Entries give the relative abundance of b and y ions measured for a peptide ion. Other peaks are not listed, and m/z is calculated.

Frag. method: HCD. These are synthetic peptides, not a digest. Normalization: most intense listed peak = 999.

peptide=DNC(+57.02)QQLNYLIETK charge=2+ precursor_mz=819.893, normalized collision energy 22
147.113 110 y1
230.077 123 b2
248.160 403 y2
377.203 999 y3
390.108 327 b3
490.287 567 y4
518.166 232 b4
603.371 359 y5
625.343 36 y10^2
646.225 278 b5
705.358 951 y11^2
759.309 281 b6
762.380 187 y12^2
766.435 310 y6
873.352 130 b7
880.477 716 y7
993.562 697 y8
1036.415 189 b8
1121.620 615 y9
1149.499 226 b9
1249.679 346 y10
1262.583 327 b10
1391.626 147 b11
1409.709 124 y11
1492.674 53 b12

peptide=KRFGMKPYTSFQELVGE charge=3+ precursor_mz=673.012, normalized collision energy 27
148.060 335 y1
205.082 785 y2
285.203 13 b2
304.150 173 y3
374.718 12 b6^2
417.234 16 y4
504.776 10 b8^2
546.277 7 y5
555.300 14 b9^2
598.816 16 b10^2
620.334 23 b5
672.350 235 b11^2
674.336 7 y6
736.379 196 b12^2
748.429 50 b6
800.901 887 b13^2
857.443 999 b14^2
866.916 15 y15^2
906.977 609 b15^2
935.488 126 b16^2
944.967 11 y16^2

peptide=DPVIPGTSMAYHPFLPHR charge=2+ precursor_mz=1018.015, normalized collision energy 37
175.119 238 y1
213.087 390 b2
312.155 999 b3
409.231 255 y3
425.239 107 b4
766.436 410 y6
805.898 105 y14^2
903.495 218 y7
1066.558 155 y8
1137.595 127 y9
1268.636 150 y10
1513.714 93 b14
1513.737 93 y13
1610.790 711 y14

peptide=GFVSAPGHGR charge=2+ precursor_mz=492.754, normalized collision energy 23
175.119 11 y1
205.097 331 b2
232.140 32 y2
262.140 91 y5^2
297.659 53 y6^2
304.166 219 b3
341.175 195 y7^2
369.199 15 y3
390.709 454 y8^2
426.221 39 y4
462.235 100 b5
464.243 30 y9^2
523.274 999 y5
559.287 5 b6
594.311 171 y6
616.309 2 b7
681.343 549 y7
753.368 11 b8
780.411 123 y8
810.389 3 b9

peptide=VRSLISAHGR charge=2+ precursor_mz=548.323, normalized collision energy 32
175.119 999 y1
232.140 131 y2
256.177 325 b2
343.209 429 b3
432.756 218 b8^2
461.267 135 b9^2
527.268 303 y5
569.377 139 b5
640.353 211 y6
727.446 373 b7
753.437 275 y7
840.469 756 y8
864.505 167 b8

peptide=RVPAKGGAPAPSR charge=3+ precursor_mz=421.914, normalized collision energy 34
175.119 71 y1
180.106 27 y3^2
256.177 147 b2
262.151 17 y2
264.150 410 y5^2
276.684 14 b5^2
299.669 28 y6^2
305.195 61 b6^2
333.706 83 b7^2
353.230 11 b3
359.204 421 y3
369.224 85 b8^2
417.751 16 b9^2
420.738 24 y9^2
424.267 340 b4
430.241 201 y4
453.269 35 b10^2
504.783 23 y11^2
527.294 999 y5
552.362 171 b5
598.331 65 y6
609.383 30 b6
655.352 117 y7
666.405 33 b7
712.374 345 y8
737.442 126 b8
840.469 26 y9

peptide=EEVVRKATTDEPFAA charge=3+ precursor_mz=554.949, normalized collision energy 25
161.092 469 y2
259.092 74 b2
358.161 51 b3
405.213 25 y4
565.296 75 b10^2
629.817 436 b11^2
678.344 309 b12^2
702.878 25 y13^2
751.878 999 b13^2
787.396 395 b14^2

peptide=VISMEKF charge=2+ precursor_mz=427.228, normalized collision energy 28
166.086 81 y1
213.160 368 b2
294.181 771 y2
300.192 64 b3
377.694 14 y6^2
423.224 263 y3
554.264 125 y4
641.296 999 y5
754.380 230 y6

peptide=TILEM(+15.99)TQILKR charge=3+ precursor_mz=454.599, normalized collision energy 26
175.119 21 y1
215.139 155 b2
303.214 12 y2
328.223 8 b3
379.748 6 y6^2
416.298 21 y3
453.266 75 y7^2
457.266 2 b4
517.787 134 y8^2
529.382 22 y4
574.329 999 y9^2
630.871 44 y10^2
657.441 15 y5
758.488 29 y6
905.524 25 y7
1034.566 5 y8

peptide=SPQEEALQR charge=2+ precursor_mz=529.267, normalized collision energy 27
175.119 86 y1
185.092 244 b2
303.178 153 y2
308.674 7 y5^2
313.151 67 b3
416.262 161 y3
437.225 148 y7^2
442.193 142 b4
485.751 999 y8^2
487.299 282 y4
571.236 80 b5
616.341 371 y5
642.273 45 b6
745.384 509 y6
755.357 23 b7
873.442 377 y7
883.416 25 b8
970.495 6 y8

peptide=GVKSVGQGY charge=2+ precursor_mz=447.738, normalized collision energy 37
157.097 120 b2
182.081 999 y1
239.103 443 y2
264.661 13 b6^2
285.192 51 b3
367.161 12 y3
372.224 165 b4
471.293 78 b5
523.251 12 y5
528.314 89 b6
656.373 23 b7
713.394 23 b8
738.378 123 y7